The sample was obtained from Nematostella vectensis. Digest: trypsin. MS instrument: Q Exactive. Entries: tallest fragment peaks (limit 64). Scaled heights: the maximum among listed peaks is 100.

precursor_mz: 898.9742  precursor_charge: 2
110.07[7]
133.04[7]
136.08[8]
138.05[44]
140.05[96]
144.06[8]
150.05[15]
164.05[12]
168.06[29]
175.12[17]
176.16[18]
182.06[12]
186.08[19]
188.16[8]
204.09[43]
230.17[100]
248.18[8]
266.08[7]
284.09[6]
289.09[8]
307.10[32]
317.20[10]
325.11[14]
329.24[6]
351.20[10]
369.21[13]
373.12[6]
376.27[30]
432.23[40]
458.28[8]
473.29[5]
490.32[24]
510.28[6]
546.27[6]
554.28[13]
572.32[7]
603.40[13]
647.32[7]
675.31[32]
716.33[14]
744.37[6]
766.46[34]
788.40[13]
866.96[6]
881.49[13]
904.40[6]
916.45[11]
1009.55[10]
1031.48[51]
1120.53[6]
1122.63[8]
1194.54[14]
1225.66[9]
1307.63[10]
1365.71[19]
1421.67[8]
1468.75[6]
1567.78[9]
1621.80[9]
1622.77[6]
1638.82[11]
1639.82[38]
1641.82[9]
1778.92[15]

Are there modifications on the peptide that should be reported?
Yes, record a TMT 6/10/11-plex tag on the N-terminus and a TMT 6/10/11-plex tag on K12.

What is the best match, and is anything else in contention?
[TMT6plex]-SDGGEIQDYLNK[TMT6plex]
Conf.: 0.99
Close rivals: none

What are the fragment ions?
136.08: imm. Y, 230.17: intact tag, 317.20: b1, 376.27: y1, 432.23: b2, 473.29: y2-NH3, 490.32: y2, 546.27: b4, 603.40: y3, 647.32: a5, 675.31: b5, 766.46: y4, 788.40: b6, 881.49: y5, 916.45: b7, 1009.55: y6, 1031.48: b8, 1122.63: y7, 1194.54: b9, 1307.63: b10, 1365.71: y10, 1421.67: b11

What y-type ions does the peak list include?
y1, y2, y3, y4, y5, y6, y7 and y10.

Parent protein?
Glutaredoxin-2, mitochondrial (NEMVEDRAFT_v1g227249, A7SJ69), residues 55 to 66.